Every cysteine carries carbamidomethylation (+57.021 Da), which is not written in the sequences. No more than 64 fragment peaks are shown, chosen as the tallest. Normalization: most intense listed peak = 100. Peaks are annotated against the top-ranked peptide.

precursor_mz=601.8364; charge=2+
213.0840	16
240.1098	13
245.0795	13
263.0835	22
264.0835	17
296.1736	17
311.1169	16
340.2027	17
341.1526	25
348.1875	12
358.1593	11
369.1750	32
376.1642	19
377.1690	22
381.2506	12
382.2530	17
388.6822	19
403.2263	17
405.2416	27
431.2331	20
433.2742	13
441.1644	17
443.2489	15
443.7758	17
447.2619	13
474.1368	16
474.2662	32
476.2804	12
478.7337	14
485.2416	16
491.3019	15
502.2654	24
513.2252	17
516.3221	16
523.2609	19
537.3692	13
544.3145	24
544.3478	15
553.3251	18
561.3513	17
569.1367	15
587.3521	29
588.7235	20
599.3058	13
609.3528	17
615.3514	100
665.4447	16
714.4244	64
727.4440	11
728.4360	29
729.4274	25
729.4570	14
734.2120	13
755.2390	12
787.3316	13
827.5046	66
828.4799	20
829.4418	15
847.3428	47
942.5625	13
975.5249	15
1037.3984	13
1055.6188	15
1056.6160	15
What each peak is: b4 381.2506 | b5 +Y 544.3145 | b6 +A 615.3514 | b7 +I 728.4360 | b8 +V 827.5046 | b10 +LD 1055.6188 | y2-H2O 245.0795 | y3-H2O 358.1593 | a5 516.3221 | int. PGLY 431.2331 | int. YAIV 447.2619 | int. PGLYA 502.2654 | b10 isotope 1056.6160
Candidates:
1. LPGLYAIVLDE [99%]
Chemical formula: C57H91N11O17; Monoisotopic mass: 1201.6594 Da; Bonds covered: 6 of 10; Species: Caulobacter vibrioides; Specificity: one end was not made by the enzyme

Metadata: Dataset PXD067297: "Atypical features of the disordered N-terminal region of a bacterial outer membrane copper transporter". The sample derives from Caulobacter vibrioides NA1000. Conditions of this sample: strain: NA1000; medium: PYE. Cleaved with trypsin. Tandem mass spectra were obtained on timsTOF Pro.